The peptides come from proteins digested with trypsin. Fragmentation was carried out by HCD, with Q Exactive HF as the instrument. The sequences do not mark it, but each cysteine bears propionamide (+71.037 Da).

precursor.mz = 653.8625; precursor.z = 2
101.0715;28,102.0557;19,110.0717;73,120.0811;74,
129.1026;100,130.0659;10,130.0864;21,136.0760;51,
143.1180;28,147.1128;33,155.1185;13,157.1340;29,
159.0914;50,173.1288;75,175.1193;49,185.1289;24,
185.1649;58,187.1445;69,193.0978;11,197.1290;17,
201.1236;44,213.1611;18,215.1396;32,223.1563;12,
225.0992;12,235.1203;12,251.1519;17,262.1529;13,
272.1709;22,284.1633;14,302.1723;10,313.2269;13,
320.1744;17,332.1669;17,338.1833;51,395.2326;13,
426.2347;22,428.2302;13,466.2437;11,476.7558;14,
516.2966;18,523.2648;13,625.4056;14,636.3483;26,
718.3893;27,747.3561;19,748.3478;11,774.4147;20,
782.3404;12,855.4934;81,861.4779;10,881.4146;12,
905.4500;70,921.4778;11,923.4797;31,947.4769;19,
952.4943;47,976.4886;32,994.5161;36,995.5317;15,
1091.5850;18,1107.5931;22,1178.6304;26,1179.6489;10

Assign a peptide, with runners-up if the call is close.
KAIACLLFGGSR
Match confidence: 90%
Not ruled out: none

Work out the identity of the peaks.
175.12: y1
262.15: y2
523.26: y5
636.35: y6
923.48: y8
994.52: y9
1107.59: y10
1178.63: y11
313.23: b3
120.08: imm. F

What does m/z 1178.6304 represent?
m/z 1178.6304 is assigned as y11, that is, the last 11 residues (AIACLLFGGSR), charge 1+.

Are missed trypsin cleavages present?
Total missed: 1 (after K1).

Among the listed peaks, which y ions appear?
y1, y2, y5, y6, y8, y9, y10 and y11.

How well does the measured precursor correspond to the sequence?
Using the theoretical m/z of 653.8686, one obtains an error of -9.4 ppm.